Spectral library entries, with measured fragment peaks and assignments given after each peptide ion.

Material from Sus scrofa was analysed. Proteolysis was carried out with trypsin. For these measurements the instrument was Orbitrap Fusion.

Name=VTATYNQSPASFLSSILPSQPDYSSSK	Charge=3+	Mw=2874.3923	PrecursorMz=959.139
mass,int,label
173.473,44,
270.146,28,
295.140,44,internal-QSP-H2O
313.151,36,internal-QSP
408.212,30,y4
518.263,27,b5-H2O
536.274,41,b5
548.256,85,y10++
551.763,24,
552.269,28,
560.769,33,
571.275,74,y5
585.308,22,
603.317,40,internal-PASFLS
604.798,65,y11++
625.298,159,
634.304,37,
654.323,27,
688.295,24,internal-PSQPDY
690.847,87,
725.343,28,
760.370,33,b7-H2O
765.347,51,y7-H2O
778.376,46,b7
783.356,328,y7
785.383,24,
830.391,22,
847.391,39,b8-H2O
865.409,64,b8
888.431,24,
894.393,50,y8-NH3
897.428,23,
927.825,28,
934.836,23,
935.074,25,
935.325,35,
949.387,26,
983.468,24,
998.454,95,y9
999.445,37,
1010.516,27,
1016.467,23,b10-NH3
1033.505,36,b10
1034.525,27,
1077.491,62,y10-H2O
1085.526,24,
1086.501,25,
1095.500,999,y10
1102.517,124,b11-H2O
1120.527,58,b11
1121.547,40,
1161.534,23,
1163.564,24,
1208.585,332,y11
1218.605,23,
1249.594,56,b12-H2O
1267.597,86,b12
1321.651,24,y12
1322.662,25,y12 isotope
1380.693,25,b13
1495.725,31,y14
1518.732,28,
1519.684,28,
1536.729,40,b15-H2O
END
Match confidence: very high